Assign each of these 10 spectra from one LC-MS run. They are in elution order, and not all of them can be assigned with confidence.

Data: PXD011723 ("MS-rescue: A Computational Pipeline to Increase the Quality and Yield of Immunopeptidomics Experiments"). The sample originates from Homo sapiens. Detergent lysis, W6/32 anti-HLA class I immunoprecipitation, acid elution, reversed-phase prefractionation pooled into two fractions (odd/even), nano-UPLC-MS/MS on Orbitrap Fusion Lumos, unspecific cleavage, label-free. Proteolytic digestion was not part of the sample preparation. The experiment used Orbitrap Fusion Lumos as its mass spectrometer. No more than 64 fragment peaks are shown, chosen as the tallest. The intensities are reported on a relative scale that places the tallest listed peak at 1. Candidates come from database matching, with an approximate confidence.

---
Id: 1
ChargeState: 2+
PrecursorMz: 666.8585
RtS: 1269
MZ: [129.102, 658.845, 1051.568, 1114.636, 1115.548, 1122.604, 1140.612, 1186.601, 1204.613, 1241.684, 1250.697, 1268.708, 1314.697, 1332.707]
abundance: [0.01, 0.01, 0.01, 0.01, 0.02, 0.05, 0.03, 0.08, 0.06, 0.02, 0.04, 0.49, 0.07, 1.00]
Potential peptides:
1. AM[+15.9949]YKRKYSAAK: 90%
Calculated mass: 1331.7020 Da | Explained intensity: 62% | Protein: Large ribosomal subunit protein eL6 (RPL6, Q02878)
Fragment matches: 1332.71 [precursor+] | 1186.60 [b10+] | 1122.60 [b10-CH4SO+] | 1115.55 [b9+] | 1051.57 [b9-CH4SO+] | 1114.64 [y9+] | 129.10 [y1-H2O+]

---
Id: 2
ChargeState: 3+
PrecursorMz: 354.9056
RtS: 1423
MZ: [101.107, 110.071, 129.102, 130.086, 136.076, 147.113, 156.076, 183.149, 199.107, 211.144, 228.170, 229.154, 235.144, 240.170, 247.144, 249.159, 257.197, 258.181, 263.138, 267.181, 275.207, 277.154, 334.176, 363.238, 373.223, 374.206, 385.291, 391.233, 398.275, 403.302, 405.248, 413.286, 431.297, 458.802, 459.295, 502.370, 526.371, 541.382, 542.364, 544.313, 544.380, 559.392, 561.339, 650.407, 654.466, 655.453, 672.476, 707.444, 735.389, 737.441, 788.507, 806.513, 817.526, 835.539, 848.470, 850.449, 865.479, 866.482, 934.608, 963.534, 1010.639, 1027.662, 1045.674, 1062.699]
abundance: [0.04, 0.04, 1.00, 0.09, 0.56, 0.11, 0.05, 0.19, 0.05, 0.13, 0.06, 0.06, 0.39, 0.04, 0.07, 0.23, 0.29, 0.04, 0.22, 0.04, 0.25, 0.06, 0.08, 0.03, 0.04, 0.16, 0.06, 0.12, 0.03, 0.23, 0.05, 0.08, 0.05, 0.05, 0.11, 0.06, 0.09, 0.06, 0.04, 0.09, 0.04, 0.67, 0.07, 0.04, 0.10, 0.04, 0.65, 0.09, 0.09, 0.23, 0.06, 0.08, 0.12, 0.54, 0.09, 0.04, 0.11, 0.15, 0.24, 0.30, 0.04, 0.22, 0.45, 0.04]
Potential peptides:
1. KVYLGVKKK: 99%
Calculated mass: 1061.6961 Da | Explained intensity: 70% | Protein: Arf-GAP with Rho-GAP domain, ANK repeat and PH domain-containing protein 1 (ARAP1, Q96P48)
Fragment matches: 129.10 [y1-H2O+] | 559.39 [y5+] | 672.48 [y6+] | 136.08 [immonium Y] | 835.54 [y7+] | 235.14 [int(VY-CO)] | 257.20 [y2-H2O+] | 275.21 [y2+] | 934.61 [y8+] | 403.30 [y3+] | 249.16 [int(YL-CO)] | 263.14 [int(VY)] | 374.21 [b3-NH3+] | 211.14 [b2-NH3+] | 391.23 [b3+] | 147.11 [y1+] | 459.30 [y8-NH3++] | 544.31 [b5-NH3+] | 130.09 [y1-NH3+] | 413.29 [int(GVKK)] | 334.18 [int(YLG)] | 561.34 [b5+] | 277.15 [int(YL)] | 502.37 [y4+] | 385.29 [y3-H2O+] | 788.51 [b7+] | 228.17 [b2+] | 458.80 [b8++] | 258.18 [y2-NH3+] | 373.22 [b3-H2O+] | 542.36 [y5-NH3+] | 1062.70 [precursor+] | 655.45 [y6-NH3+] | 101.11 [a1+] | 363.24 [a3+] | 398.28 [int(LGVK)]

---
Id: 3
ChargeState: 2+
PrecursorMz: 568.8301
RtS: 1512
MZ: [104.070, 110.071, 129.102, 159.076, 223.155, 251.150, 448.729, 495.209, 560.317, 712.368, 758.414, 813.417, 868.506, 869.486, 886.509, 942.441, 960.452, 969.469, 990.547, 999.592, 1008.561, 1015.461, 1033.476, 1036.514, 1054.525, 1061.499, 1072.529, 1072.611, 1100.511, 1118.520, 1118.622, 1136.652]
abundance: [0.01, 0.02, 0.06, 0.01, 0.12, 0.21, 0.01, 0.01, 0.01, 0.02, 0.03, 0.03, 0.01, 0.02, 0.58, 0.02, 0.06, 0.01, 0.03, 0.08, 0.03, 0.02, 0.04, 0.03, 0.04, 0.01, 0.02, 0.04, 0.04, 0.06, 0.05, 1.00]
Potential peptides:
1. HLPSRGITQK: 90%
Calculated mass: 1135.6462 Da | Explained intensity: 78% | Protein: Nuclear pore complex protein Nup205 (NUP205, Q92621)
Fragment matches: 1136.65 [precursor+] | 886.51 [y8+] | 251.15 [b2+] | 223.16 [a2+] | 999.59 [y9+] | 129.10 [y1-H2O+] | 990.55 [b9+] | 110.07 [immonium H] | 869.49 [y8-NH3+] | 868.51 [y8-H2O+] | 560.32 [precursor-NH3++]

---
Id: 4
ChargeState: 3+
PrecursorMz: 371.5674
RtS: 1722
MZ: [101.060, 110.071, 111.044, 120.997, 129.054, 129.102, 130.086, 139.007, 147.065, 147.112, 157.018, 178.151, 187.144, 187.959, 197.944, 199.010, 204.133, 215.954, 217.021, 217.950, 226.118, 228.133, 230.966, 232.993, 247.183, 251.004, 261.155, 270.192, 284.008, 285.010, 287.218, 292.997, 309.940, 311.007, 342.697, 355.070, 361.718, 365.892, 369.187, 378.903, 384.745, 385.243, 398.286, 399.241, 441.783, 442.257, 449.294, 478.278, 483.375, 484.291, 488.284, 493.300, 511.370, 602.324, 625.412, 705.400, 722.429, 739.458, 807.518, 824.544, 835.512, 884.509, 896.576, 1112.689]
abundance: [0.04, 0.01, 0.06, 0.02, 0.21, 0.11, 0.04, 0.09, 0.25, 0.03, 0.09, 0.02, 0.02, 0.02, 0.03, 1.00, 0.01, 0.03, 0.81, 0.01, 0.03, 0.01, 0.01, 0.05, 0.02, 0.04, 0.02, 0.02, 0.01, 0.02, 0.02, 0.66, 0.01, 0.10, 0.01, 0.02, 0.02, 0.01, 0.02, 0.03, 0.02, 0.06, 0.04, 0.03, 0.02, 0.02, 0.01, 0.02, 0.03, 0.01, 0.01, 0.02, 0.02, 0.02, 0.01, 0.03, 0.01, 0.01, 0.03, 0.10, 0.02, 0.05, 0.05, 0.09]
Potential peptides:
1. RLKLNNLNK: 90%
Calculated mass: 1111.6826 Da | Explained intensity: 11% | Protein: Shugoshin 2 (SGO2, Q562F6)
Fragment matches: 129.10 [y1-H2O+] | 1112.69 [precursor+] | 398.29 [b3+] | 130.09 [y1-NH3+] | 483.38 [a4+] | 147.11 [y1+] | 270.19 [b2+] | 261.16 [y2+] | 247.18 [b4-H2O++] | 835.51 [b7-NH3+] | 602.32 [y5+] | 361.72 [b6-NH3++] | 511.37 [b4+] | 365.89 [precursor-NH3+++] | 625.41 [b5+] | 488.28 [y4+] | 739.46 [b6+] | 722.43 [b6-NH3+]

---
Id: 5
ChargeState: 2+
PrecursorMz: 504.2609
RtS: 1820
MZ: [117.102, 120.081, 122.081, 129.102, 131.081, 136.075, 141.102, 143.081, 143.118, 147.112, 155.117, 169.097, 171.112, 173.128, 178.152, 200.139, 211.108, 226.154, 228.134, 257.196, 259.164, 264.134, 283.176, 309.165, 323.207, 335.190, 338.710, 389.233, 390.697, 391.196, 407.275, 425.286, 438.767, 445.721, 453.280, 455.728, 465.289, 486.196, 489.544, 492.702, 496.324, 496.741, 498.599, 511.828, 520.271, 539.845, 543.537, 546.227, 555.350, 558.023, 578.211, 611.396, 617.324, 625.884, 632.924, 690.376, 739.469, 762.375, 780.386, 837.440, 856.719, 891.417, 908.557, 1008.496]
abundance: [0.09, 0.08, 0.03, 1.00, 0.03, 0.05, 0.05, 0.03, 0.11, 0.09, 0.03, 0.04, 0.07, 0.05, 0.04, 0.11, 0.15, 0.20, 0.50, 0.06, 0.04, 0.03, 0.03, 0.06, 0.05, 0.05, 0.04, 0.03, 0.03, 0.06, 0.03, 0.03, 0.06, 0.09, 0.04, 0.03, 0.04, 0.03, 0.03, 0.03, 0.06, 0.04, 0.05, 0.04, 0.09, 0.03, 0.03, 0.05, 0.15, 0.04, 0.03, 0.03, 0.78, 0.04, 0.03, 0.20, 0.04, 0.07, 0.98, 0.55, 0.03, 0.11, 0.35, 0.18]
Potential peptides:
1. VQYPGQTSK: 99%
Calculated mass: 1006.5084 Da | Explained intensity: 55% | Protein: Nipped-B-like protein (NIPBL, Q6KC79)
Fragment matches: 129.10 [y1-H2O+] | 780.39 [y7+] | 617.32 [y6+] | 228.13 [b2+] | 211.11 [b2-NH3+] | 200.14 [a2+] | 891.42 [y8-NH3+] | 147.11 [y1+] | 520.27 [y5+] | 445.72 [y8-H2O++] | 762.38 [y7-H2O+] | 309.17 [y6++] | 391.20 [b3+] | 136.08 [immonium Y] | 335.19 [y3+] | 390.70 [y7++]

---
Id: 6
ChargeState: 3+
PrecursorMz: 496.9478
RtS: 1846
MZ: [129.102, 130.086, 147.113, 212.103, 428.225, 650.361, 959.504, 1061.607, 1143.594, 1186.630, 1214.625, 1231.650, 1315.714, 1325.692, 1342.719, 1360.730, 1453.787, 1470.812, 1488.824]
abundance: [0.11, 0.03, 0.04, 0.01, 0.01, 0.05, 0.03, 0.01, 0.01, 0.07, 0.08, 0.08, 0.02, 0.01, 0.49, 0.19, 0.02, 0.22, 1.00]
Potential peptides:
1. GVRDVFERPSAKK: 90%
Calculated mass: 1487.8209 Da | Explained intensity: 77% | Protein: Microfibrillar-associated protein 1 (MFAP1, P55081)
Fragment matches: 1488.82 [precursor+] | 1342.72 [b12+] | 129.10 [a2+] | 1214.63 [b11+] | 1186.63 [a11+] | 147.11 [y1+] | 130.09 [y1-NH3+] | 959.50 [b8+] | 1315.71 [y11-NH3+] | 1325.69 [b12-NH3+] | 1061.61 [y9+] | 428.23 [b4+] | 1143.59 [b10+]

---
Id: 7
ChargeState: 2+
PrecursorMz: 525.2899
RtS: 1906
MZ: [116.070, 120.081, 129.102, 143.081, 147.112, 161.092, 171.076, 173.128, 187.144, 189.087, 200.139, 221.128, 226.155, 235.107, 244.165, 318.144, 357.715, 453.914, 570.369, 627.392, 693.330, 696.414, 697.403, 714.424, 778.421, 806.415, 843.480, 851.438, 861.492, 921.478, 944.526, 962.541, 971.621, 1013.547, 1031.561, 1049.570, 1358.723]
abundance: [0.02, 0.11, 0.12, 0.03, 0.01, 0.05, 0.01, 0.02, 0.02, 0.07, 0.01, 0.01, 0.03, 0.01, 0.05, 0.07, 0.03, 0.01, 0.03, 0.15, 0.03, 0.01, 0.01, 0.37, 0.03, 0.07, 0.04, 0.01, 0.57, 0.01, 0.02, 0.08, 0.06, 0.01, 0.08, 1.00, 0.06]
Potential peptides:
1. STFSGGRIPK: 99%
Calculated mass: 1048.5665 Da | Explained intensity: 89% | Protein: Protein MCM10 homolog (MCM10, Q7L590)
Fragment matches: 1049.57 [precursor+] | 861.49 [y8+] | 714.42 [y7+] | 627.39 [y6+] | 129.10 [y1-H2O+] | 120.08 [immonium F] | 962.54 [y9+] | 806.42 [b8+] | 189.09 [b2+] | 318.14 [b3-H2O+] | 244.17 [y2+] | 161.09 [a2+] | 843.48 [y8-H2O+] | 226.16 [y2-H2O+] | 778.42 [a8+] | 693.33 [b7+] | 357.72 [y7++] | 570.37 [y5+] | 944.53 [y9-H2O+] | 235.11 [int(FS)] | 171.08 [b2-H2O+] | 696.41 [y7-H2O+] | 697.40 [y7-NH3+] | 147.11 [y1+]

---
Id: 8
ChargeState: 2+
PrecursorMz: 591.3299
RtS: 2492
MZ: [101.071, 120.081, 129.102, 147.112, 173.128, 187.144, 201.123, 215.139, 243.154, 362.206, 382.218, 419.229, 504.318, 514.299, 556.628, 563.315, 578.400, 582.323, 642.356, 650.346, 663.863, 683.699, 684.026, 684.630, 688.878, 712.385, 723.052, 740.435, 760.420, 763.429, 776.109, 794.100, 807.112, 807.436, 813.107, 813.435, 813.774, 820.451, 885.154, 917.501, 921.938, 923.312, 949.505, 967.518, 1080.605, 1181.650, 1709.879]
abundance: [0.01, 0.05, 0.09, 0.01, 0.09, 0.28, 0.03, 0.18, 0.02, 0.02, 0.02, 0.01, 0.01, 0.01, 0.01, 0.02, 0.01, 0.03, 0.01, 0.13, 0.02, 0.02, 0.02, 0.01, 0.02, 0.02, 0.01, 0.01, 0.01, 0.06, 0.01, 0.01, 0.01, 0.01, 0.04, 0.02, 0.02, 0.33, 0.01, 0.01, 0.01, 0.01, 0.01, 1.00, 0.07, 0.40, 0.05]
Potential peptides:
1. TLFGLSSNSKK: 99%
Calculated mass: 1180.6452 Da | Explained intensity: 86% | Protein: Carnitine O-palmitoyltransferase 1, liver isoform (CPT1A, P50416)
Fragment matches: 967.52 [y9+] | 1181.65 [precursor+] | 820.45 [y8+] | 187.14 [a2+] | 215.14 [b2+] | 650.35 [y6+] | 173.13 [int(LS-CO)] | 129.10 [y1-H2O+] | 1080.61 [y10+] | 763.43 [y7+] | 120.08 [immonium F] | 582.32 [precursor-H2O++] | 201.12 [int(LS)] | 563.32 [y5+] | 382.22 [y7++] | 362.21 [b3+] | 147.11 [y1+] | 949.51 [y9-H2O+] | 514.30 [b5-H2O+] | 419.23 [b4+]

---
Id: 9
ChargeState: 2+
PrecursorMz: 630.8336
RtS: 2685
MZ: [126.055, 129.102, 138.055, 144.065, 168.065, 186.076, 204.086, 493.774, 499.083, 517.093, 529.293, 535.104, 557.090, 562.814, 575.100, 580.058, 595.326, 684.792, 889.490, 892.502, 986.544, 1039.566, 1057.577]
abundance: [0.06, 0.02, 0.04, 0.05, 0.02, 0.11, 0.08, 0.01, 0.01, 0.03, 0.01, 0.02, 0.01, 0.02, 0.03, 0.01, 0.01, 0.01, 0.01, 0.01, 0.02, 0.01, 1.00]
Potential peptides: unidentified

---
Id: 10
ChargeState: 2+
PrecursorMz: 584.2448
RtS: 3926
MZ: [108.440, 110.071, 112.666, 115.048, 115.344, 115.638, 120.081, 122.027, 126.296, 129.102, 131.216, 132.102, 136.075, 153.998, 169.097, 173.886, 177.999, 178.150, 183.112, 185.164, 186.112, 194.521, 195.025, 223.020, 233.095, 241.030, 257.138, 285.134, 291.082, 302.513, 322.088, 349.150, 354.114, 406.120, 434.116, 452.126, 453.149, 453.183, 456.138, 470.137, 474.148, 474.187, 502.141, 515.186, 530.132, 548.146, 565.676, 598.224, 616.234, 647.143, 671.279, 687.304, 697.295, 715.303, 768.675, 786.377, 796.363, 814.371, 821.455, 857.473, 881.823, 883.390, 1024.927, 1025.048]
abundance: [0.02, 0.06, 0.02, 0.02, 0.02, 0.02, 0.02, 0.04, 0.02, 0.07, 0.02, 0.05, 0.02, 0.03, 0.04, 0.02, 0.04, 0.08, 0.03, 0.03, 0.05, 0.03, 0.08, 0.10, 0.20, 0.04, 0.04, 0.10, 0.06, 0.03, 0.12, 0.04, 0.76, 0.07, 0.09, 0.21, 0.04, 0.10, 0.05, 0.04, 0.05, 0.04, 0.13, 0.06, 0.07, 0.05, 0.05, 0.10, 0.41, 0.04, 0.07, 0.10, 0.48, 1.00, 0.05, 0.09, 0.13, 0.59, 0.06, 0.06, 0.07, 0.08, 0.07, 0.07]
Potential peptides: no confident match